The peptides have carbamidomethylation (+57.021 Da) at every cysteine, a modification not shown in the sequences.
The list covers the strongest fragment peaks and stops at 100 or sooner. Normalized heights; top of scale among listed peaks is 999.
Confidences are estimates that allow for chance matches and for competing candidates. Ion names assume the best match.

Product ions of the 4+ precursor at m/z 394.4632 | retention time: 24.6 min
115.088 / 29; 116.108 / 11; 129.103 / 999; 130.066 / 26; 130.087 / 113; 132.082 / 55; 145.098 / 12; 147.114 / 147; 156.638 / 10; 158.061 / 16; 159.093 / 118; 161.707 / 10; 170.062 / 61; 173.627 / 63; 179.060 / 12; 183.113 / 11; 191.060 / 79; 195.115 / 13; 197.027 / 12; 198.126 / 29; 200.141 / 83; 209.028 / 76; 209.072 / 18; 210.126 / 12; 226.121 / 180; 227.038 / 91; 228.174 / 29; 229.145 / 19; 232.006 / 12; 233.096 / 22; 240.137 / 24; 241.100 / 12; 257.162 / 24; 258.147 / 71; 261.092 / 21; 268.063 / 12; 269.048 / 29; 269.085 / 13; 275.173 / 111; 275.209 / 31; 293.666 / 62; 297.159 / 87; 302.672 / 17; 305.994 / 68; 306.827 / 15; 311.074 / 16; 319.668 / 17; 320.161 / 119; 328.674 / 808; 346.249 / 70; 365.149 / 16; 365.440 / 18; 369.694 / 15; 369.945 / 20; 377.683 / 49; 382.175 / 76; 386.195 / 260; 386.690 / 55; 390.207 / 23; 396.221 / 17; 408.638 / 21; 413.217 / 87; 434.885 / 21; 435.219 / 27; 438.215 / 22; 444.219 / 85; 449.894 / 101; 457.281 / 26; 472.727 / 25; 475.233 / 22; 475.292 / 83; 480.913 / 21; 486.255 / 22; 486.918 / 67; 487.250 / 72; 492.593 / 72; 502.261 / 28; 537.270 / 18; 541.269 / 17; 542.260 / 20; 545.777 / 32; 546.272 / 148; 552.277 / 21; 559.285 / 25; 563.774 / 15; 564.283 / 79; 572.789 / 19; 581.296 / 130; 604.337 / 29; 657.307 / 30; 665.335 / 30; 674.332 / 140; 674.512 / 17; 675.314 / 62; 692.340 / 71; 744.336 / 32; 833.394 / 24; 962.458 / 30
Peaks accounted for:
147.114 → y1
275.209 → y2
346.249 → y3
173.627 → y3²⁺
475.292 → y4
604.337 → y5
302.672 → y5²⁺
962.458 → y8
545.777 → y9²⁺
581.296 → y10²⁺
674.332 → y11²⁺
449.894 → y11³⁺
492.593 → y12³⁺
369.694 → y12⁴⁺
228.174 → b2
486.255 → b8²⁺
129.103 → y1-H2O
130.087 → y1-NH3
457.281 → y4-H2O
229.145 → y4-H2O²⁺
293.666 → y5-H2O²⁺
472.727 → y8-H2O²⁺
537.270 → y9-NH3²⁺
572.789 → y10-NH3²⁺
665.335 → y11-H2O²⁺
542.260 → b9-NH3²⁺
390.207 → prec-NH3⁴⁺
159.093 → immonium W
369.945 → y12⁴⁺+i
Candidates, best first:
1) VKWAKENDEEAKK | 99%
Formula: C69H111N19O23; Calculated mass: 1573.8100 Da; Mass error: +8.7 ppm; Backbone bonds with an ion: 10 of 12; Protein: Protein O-glucosyltransferase 3 (POGLUT3, Q7Z4H8); Taxon: Homo sapiens; Stretches of unproven order: E6-D8

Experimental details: The sample was sourced from Homo sapiens. Peptides were produced with trypsin as the protease. Dissociation method: HCD.